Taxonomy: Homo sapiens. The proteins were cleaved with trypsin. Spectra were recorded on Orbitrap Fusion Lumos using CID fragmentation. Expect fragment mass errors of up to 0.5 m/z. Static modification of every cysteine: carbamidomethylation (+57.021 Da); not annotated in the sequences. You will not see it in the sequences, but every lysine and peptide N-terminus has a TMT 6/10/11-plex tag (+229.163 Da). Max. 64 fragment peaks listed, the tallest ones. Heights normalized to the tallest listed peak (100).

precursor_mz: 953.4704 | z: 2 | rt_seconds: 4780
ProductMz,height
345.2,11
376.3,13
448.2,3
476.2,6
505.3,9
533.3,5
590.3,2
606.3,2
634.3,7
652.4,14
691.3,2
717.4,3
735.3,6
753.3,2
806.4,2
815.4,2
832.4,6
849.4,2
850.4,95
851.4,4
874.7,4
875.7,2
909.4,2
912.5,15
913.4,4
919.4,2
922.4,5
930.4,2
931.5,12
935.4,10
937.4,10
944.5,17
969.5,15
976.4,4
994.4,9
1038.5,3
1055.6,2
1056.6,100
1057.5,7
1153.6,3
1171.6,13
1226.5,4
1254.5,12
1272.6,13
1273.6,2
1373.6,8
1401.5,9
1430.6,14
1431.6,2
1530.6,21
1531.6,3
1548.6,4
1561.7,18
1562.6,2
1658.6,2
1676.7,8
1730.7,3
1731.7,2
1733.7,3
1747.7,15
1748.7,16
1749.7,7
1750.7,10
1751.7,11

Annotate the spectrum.
y1+ +K (376.3), y3+ +FE (652.4), y4+ +Y (815.4), y5+ +P (912.5), y6+ +G (969.5), y7+ +S (1056.6), y8+ +D (1171.6), y9+ +T (1272.6), y10+ +T (1373.6), y11+ +G (1430.6), y12+ +M (1561.7), b1+ +D (345.2), b2+ +M (476.2), b3+ +G (533.3), b5+ +TT (735.3), b6+ +D (850.4), b7+ +S (937.4), b8+ +G (994.4), b10+ +PY (1254.5), b11+ +F (1401.5), b12+ +E (1530.6), y7-H2O+ (1038.5), y8-H2O+ (1153.6), b5-H2O+ (717.4), b6-H2O+ (832.4), b7-H2O+ (919.4), b8-H2O+ (976.4), a2+ (448.2), a4+ (606.3), a10+ (1226.5), y2+ or a3+ (505.3), p-H2O++ (944.5), b6+ isotope (851.4), y5+ isotope (913.4), y7+ isotope (1057.5), y9+ isotope (1273.6), y11+ isotope (1431.6), b12+ isotope (1531.6), y12+ isotope (1562.6)

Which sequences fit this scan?
DMGTTDSGPYFEK
Assignment confidence: firm, 99%

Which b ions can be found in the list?
b1, b2, b3, b5, b6, b7, b8, b10, b11 and b12.